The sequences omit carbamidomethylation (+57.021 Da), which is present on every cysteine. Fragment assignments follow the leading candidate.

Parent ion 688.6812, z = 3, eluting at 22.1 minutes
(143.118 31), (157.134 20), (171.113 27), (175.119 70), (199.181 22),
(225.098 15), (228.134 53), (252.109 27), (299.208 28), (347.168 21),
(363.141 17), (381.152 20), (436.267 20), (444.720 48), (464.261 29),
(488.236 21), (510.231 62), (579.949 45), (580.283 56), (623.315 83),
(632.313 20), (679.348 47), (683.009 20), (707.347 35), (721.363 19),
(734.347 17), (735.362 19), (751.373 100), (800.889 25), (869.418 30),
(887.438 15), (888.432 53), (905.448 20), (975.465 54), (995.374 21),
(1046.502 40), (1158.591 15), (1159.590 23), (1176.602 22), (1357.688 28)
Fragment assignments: y1 +R = 175.119, y3 +GD = 347.168, y4 +Y = 510.231, y5 +I = 623.315, y6 +Q = 751.373, y7 +H = 888.432, y7^2 = 444.720, y8 +S = 975.465, y8^2 = 488.236, y9 +A = 1046.502, y10 +L = 1159.590, y12 +PT = 1357.688, y12^2 = 679.348, y14^2 +NQ(+0.98) = 800.889, y15^2 +H = 869.418, b2 +GL = 171.113, b3 +G = 228.134, b5 +VH = 464.261, b7 +NQ(+0.98) = 707.347, b9 +PT = 905.448, b12 +LAS = 1176.602, b14^2 +HQ = 721.363, y6-NH3 = 734.347, y13-NH3^2 = 735.362, b9-H2O = 887.438, b12-H2O = 1158.591, a2 = 143.118, a5 = 436.267, p-NH3^3 = 683.009, int(SH) = 225.098, int(HN) = 252.109, int(HNQ(+0.98)) = 381.152
Candidates:
1) GLGVHNQ(+0.98)PTLASHQIYGDR (confidence 0.60)
2) GLGVHN(+0.98)QPTLASHQIYGDR (confidence 0.40)
Protein: Coenzyme F420 hydrogenase subunit alpha (frhA, P19496); Protein positions: 201-219; Taxon: Methanothermobacter thermautotrophicus; Measured neutral mass: 2063.022 Da

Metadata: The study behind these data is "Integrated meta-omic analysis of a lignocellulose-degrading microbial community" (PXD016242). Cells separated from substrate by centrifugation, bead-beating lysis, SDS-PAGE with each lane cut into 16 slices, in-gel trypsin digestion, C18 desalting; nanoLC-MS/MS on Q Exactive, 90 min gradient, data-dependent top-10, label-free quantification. The sample: organism: SEM1b microbial consortium (Ruminiclostridium thermocellum, Coprothermobacter proteolyticus, Methanothermobacter thermautotrophicus and others); material: cells from culture; medium: spruce cellulose medium; time: 23 h. The sample was digested using trypsin. Note that the data were acquired on Q Exactive with HCD fragmentation.